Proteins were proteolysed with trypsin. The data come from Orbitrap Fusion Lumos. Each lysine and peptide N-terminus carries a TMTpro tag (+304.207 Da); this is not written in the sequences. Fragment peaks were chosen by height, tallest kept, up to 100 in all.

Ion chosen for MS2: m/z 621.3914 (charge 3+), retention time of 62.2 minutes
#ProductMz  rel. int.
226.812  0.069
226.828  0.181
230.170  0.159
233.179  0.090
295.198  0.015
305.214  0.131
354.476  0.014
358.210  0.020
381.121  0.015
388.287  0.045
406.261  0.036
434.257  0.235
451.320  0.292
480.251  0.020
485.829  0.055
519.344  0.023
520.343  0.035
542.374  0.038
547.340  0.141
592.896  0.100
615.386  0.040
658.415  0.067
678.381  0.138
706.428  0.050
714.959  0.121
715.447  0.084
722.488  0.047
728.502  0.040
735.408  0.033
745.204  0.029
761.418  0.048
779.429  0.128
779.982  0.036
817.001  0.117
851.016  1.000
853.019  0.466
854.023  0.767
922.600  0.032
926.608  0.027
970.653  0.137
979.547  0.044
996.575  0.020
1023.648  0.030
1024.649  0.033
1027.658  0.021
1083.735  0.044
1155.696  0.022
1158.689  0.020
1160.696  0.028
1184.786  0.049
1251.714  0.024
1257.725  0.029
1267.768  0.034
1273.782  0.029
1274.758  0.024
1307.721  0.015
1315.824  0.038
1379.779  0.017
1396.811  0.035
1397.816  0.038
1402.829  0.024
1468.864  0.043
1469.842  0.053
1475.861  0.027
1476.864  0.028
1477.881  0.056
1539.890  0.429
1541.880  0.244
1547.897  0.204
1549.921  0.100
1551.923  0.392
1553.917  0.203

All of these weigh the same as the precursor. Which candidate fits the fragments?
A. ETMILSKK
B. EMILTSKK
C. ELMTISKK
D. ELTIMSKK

Option: C; peptide: ELMTISKK. Matched b and y ions: 10 for A, 10 for B, 16 for C and 10 for D.

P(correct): 99%
Fragment matches: 305.214 (intact tag), 406.261 (a1), 434.257 (b1), 451.320 (y1), 485.829 (y3(2+)), 519.344 (a2), 542.374 (y4(2+)), 547.340 (b2), 592.896 (y5(2+)), 615.386 (precursor-H2O(3+)), 658.415 (y6(2+)), 678.381 (b3), 706.428 (b7(2+)), 714.959 (y7(2+)), 761.418 (b4-H2O), 779.429 (b4), 970.653 (y3), 979.547 (b6), 1083.735 (y4), 1184.786 (y5), 1315.824 (y6)